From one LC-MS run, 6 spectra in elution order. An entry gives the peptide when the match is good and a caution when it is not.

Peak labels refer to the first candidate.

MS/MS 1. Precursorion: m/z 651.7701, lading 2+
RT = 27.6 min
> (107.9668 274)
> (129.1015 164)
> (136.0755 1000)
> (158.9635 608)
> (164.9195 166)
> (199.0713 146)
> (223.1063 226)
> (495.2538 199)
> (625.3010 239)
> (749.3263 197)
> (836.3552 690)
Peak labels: 129.10 [y1-H2O], 136.08 [Y immonium], 199.07 [b2-H2O], 749.33 [y6], 836.36 [y7]
Interpretation: ESSYSSEEQEK
ID confidence: 0.60
Also possible: anything else, probability 0.40

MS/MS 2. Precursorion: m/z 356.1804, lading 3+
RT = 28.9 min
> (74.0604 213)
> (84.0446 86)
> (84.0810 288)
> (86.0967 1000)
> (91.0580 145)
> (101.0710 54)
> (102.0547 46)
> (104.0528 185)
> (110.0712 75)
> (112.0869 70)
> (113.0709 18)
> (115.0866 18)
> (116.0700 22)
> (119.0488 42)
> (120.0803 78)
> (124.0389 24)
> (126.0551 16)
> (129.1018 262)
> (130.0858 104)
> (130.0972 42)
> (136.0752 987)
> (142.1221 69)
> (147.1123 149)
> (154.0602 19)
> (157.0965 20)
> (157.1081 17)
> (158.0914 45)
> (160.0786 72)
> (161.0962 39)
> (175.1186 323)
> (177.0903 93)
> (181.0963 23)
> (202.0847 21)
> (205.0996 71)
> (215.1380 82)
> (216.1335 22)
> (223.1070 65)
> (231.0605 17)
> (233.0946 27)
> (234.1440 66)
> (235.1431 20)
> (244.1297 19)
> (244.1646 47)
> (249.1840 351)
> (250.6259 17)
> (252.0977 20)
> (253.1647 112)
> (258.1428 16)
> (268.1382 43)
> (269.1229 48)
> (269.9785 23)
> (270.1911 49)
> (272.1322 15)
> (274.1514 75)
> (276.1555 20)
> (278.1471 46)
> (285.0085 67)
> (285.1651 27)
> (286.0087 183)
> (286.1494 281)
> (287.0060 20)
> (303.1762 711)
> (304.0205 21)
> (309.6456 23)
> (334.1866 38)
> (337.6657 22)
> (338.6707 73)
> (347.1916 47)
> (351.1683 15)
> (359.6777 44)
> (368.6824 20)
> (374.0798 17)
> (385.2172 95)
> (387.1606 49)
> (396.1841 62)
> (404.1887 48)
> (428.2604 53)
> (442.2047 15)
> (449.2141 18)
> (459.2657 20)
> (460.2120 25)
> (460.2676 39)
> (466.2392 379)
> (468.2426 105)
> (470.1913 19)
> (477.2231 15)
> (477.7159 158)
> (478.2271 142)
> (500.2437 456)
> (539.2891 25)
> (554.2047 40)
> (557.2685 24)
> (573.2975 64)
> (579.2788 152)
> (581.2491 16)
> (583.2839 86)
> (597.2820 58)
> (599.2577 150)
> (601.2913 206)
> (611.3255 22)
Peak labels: 74.06 [T immonium], 84.04 [Q-NH3 immonium], 86.10 [L/I immonium], 101.07 [Q immonium], 112.09 [R-NH3 immonium], 136.08 [Y immonium], 157.11 [y1-H2O], 158.09 [y1-NH3], 175.12 [y1], 231.06 [internal DD], 250.63 [b4 2+], 253.16 [b2-NH3], 270.19 [b2], 272.13 [internal RD], 285.17 [y2-H2O], 286.15 [y2-NH3], 303.18 [y2], 385.22 [b3], 387.16 [internal RDD], 449.21 [y3-NH3], 466.24 [y3], 477.22 [y7 2+], 500.24 [b4], 573.30 [a5], 583.28 [b5-H2O], 601.29 [b5]
Interpretation: LRDDTYQR
ID confidence: 0.99
Chemical formula: C44H71N15O16
Explained intensity: 53%

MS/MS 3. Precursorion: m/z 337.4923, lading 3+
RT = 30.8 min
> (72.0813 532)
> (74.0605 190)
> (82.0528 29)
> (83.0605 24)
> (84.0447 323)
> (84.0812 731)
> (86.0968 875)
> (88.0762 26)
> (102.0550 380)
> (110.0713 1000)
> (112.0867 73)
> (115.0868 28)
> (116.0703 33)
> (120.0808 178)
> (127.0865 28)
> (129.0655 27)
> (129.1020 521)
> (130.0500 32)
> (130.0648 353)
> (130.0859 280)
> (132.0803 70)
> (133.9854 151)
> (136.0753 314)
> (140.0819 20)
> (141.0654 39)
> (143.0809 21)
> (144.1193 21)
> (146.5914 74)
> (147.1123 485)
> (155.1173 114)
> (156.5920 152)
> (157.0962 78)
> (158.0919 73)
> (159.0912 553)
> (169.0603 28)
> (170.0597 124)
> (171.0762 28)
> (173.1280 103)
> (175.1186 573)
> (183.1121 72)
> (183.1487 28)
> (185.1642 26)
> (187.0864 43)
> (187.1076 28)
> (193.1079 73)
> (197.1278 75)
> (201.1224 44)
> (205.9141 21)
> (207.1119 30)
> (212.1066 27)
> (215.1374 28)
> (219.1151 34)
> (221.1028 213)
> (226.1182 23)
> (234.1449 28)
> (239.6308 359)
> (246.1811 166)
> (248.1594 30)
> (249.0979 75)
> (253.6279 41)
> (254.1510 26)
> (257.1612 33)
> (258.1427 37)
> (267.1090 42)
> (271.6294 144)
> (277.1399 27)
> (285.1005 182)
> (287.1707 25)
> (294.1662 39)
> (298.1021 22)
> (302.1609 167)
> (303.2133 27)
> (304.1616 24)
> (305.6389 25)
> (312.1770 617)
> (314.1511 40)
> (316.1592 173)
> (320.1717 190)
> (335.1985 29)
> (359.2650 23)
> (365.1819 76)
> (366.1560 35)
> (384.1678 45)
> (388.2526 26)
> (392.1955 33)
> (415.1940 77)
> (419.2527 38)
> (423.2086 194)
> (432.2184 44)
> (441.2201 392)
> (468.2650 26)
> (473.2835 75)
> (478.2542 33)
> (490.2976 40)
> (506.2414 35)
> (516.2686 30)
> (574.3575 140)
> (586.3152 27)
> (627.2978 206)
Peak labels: 72.08 [V immonium], 84.04 [E-H2O immonium], 102.06 [E immonium], 110.07 [H immonium], 112.09 [R-NH3 immonium], 156.59 [y2 2+], 158.09 [y1-NH3], 159.09 [W immonium], 175.12 [y1], 212.11 [y3-H2O 2+], 221.10 [b2-CH4SO], 285.10 [b2], 294.17 [y2-H2O], 305.64 [y4-NH3 2+], 312.18 [y2], 314.15 [y4 2+], 316.16 [parent-CH4SO 3+], 320.17 [b3-CH4SO], 366.16 [b3-H2O], 384.17 [b3], 415.19 [internal VWE], 423.21 [y3-H2O], 441.22 [y3], 627.30 [y4]
Interpretation: HM[Oxidation]VWEHR
ID confidence: 0.98
Chemical formula: C44H63N15O11S
Explained intensity: 45%

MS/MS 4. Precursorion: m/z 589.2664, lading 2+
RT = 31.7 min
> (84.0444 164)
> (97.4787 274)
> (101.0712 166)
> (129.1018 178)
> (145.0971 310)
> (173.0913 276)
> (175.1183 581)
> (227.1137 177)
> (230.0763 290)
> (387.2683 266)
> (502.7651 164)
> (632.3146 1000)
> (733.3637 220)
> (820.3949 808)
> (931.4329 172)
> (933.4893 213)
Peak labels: 84.04 [Q-NH3 immonium], 101.07 [Q immonium], 175.12 [y1], 230.08 [b2], 632.31 [y5], 733.36 [y6], 820.39 [y7], 931.43 [y8-NH3]
Interpretation: NDQSTPQTMR
ID confidence: 0.99
Chemical formula: C45H76N16O19S
Explained intensity: 65%

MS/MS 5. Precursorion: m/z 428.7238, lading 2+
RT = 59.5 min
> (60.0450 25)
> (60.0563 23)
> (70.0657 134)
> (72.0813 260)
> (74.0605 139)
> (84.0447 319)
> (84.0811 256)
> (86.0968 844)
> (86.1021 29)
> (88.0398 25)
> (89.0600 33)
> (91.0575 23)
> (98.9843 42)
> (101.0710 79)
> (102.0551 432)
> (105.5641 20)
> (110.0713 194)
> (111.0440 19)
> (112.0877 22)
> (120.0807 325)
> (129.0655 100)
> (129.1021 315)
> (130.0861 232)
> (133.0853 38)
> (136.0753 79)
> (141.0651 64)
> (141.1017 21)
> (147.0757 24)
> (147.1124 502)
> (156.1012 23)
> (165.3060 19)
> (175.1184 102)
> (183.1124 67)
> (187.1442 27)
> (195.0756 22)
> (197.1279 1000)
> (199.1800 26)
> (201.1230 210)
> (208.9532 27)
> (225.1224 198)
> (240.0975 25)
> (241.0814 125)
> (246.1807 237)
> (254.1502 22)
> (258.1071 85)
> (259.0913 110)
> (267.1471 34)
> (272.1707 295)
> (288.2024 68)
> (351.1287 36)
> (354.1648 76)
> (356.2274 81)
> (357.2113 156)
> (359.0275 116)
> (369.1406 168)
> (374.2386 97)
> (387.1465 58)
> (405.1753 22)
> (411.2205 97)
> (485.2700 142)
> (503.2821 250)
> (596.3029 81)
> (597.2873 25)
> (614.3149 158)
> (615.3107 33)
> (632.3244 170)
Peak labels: 72.08 [V immonium], 84.04 [a1], 84.08 [K-NH3 immonium], 86.10 [L/I immonium], 101.07 [Q immonium], 102.06 [E immonium], 129.10 [y1-H2O], 130.09 [y1-NH3], 147.11 [y1], 197.13 [a2], 225.12 [b2], 240.10 [internal EQ-H2O], 241.08 [internal EE-H2O], 246.18 [y2], 258.11 [internal EQ], 259.09 [internal EE], 354.16 [b3], 356.23 [y3-H2O], 357.21 [y3-NH3], 374.24 [y3], 485.27 [y4-H2O], 503.28 [y4], 614.31 [y5-H2O], 632.32 [y5]
Interpretation: [Gln->pyro-Glu]-QLEEQVK
ID confidence: 0.99
Chemical formula: C37H61N9O14
Explained intensity: 68%

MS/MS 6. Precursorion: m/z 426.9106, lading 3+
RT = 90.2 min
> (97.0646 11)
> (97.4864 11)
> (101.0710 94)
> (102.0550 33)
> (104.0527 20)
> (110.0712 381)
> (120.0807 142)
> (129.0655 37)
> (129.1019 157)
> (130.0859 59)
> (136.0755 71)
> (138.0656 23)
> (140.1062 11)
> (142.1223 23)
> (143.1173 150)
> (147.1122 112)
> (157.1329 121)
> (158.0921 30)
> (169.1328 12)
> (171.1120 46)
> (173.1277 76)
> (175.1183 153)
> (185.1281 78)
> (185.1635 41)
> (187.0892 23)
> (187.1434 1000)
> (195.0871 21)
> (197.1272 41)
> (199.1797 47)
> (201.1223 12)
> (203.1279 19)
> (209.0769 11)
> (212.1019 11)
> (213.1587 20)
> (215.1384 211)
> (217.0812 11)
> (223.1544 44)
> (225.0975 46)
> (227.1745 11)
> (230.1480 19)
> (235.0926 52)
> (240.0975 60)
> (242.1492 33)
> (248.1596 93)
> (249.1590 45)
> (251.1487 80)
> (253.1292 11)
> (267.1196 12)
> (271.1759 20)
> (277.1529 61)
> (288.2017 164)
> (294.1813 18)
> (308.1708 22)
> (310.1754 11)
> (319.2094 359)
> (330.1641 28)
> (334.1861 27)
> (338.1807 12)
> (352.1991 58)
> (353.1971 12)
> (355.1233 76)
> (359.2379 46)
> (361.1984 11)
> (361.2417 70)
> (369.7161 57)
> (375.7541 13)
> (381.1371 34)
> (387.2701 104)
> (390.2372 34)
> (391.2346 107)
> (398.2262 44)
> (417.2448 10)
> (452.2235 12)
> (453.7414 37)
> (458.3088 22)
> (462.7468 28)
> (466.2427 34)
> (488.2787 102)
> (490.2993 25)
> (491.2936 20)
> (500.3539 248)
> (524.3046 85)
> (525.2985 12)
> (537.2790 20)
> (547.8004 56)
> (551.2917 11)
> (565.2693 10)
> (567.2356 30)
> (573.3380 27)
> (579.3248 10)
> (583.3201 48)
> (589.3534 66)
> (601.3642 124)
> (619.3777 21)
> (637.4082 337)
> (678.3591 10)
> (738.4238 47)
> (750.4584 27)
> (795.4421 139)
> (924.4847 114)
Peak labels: 102.06 [E immonium], 110.07 [H immonium], 157.13 [a2], 158.09 [y1-NH3], 175.12 [y1], 185.13 [b2], 242.15 [b3], 271.18 [y2-NH3], 288.20 [y2], 308.17 [internal GHL], 361.20 [y6-NH3 2+], 369.72 [y6 2+], 398.23 [y7 2+], 417.24 [y3], 453.74 [y8-H2O 2+], 462.75 [y8 2+], 488.28 [y4], 547.80 [y10 2+], 583.32 [y11 2+], 601.36 [y5], 678.36 [b7], 738.42 [y6], 795.44 [y7], 924.48 [y8]
Interpretation: IAGIEGHLAEIR
ID confidence: 0.99
Chemical formula: C56H95N17O17
Explained intensity: 27%

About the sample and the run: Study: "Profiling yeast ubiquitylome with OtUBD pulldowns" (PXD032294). Organism: Saccharomyces cerevisiae. Conditions of this sample: material: whole cell lysate, affinity pulldown eluate; medium: YPD; time: mid-exponential phase. Proteins were digested with trypsin. For these measurements the instrument was Q Exactive.